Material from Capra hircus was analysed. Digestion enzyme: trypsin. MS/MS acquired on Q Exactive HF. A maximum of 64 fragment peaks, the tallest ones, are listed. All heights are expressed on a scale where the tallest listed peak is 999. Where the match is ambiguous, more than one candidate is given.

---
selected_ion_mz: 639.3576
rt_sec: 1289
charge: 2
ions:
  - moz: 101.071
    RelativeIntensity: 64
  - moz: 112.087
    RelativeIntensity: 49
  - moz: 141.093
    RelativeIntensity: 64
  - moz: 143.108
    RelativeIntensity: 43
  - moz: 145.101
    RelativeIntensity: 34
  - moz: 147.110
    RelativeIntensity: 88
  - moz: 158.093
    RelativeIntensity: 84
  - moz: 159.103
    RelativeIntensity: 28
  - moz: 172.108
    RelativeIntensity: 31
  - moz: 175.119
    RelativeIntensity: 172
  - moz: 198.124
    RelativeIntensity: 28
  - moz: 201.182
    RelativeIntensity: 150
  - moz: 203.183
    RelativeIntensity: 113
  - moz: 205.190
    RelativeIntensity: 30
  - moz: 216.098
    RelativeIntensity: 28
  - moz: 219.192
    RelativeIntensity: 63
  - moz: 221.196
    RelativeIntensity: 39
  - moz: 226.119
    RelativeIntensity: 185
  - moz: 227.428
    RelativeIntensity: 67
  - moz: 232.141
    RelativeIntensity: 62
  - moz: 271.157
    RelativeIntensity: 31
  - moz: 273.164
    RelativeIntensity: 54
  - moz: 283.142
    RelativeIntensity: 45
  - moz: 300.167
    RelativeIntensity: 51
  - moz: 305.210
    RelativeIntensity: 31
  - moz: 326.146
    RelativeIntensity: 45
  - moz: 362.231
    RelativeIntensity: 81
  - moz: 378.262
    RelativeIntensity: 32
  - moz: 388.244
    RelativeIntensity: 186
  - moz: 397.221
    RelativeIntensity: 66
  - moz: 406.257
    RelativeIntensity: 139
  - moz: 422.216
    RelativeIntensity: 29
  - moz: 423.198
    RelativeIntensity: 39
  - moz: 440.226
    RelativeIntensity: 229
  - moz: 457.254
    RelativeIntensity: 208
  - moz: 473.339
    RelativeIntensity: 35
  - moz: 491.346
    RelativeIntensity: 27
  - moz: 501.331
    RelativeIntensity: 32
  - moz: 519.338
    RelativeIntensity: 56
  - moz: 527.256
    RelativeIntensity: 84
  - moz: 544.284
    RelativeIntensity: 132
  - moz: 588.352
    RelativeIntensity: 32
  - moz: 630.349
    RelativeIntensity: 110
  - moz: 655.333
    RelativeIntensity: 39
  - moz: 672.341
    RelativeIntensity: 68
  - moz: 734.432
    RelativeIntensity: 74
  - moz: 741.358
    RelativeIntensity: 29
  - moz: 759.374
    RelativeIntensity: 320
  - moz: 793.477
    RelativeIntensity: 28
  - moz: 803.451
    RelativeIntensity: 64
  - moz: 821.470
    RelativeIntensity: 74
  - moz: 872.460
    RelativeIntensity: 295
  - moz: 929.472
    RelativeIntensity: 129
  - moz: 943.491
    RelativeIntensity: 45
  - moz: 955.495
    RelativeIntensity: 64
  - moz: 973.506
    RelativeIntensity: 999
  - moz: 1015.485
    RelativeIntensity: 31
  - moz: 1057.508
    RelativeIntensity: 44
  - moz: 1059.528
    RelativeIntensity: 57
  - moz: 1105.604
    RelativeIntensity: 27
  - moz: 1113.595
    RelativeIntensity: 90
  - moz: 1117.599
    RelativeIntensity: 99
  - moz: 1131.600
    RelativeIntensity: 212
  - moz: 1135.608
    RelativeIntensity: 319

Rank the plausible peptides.
1. [+304.2054]-TLSQSPQGR - 99%

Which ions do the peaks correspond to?
101.071 [imm. Q], 112.087 [imm. R-17], 158.093 [y1-17], 175.119 [y1], 232.141 [y2], 283.142 [internal PQG], 378.262 [a1], 406.257 [b1], 440.226 [y4-17], 457.254 [y4], 491.346 [a2], 501.331 [b2-18], 519.338 [b2], 527.256 [y5-17], 544.284 [y5], 630.349 [p-18^2], 672.341 [y6], 734.432 [b4], 741.358 [y7-18], 759.374 [y7], 793.477 [a5], 803.451 [b5-18], 821.470 [b5], 872.460 [y8]

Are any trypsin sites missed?
No missed cleavages.

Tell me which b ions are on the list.
b1, b2, b4 and b5.

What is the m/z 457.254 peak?
m/z 457.254 is due to y4, that is, the last 4 residues (PQGR), charge 1+.

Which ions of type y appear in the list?
y1, y2, y4, y5, y6, y7 and y8.